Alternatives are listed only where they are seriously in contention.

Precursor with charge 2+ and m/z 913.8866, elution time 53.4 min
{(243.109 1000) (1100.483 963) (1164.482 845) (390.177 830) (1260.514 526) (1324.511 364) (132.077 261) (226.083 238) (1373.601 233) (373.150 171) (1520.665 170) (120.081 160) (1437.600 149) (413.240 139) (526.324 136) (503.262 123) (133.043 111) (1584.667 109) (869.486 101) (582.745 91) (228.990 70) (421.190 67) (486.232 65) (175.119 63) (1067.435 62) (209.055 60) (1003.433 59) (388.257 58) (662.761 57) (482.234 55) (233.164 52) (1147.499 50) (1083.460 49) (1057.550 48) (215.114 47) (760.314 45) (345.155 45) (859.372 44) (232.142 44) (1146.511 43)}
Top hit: NQFLC[Carbamidomethyl]PGSYMM[Oxidation]SYGR
How sure: 0.50
Alternatives: NQFLC[Carbamidomethyl]PGSYM[Oxidation]MSYGR (confidence 0.45)
Too few site-determining ions to place the modification firmly.
Marked peaks for the first candidate:
175.119 → y1
232.142 → y2
482.234 → y4
760.314 → y6
1067.435 → y9
1164.482 → y10
582.745 → y10^2
1324.511 → y11
662.761 → y11^2
1437.600 → y12
1584.667 → y13
243.109 → b2
390.177 → b3
503.262 → b4
859.372 → y7-CH4SO
1003.433 → y9-CH4SO
1100.483 → y10-CH4SO
1260.514 → y11-CH4SO
1373.601 → y12-CH4SO
1520.665 → y13-CH4SO
226.083 → b2-NH3
373.150 → b3-NH3
486.232 → b4-NH3
215.114 → a2
421.190 → FLC[Carbamidomethyl] internal
120.081 → Imm-F
133.043 → Imm-C(cam)

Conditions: Sample details: organism: Metallosphaera javensis; material: whole cells; treatment: none (host monoculture). Digestion of the proteins employed trypsin. For these measurements the instrument was Orbitrap Exploris 480 and fragmentation was done by HCD.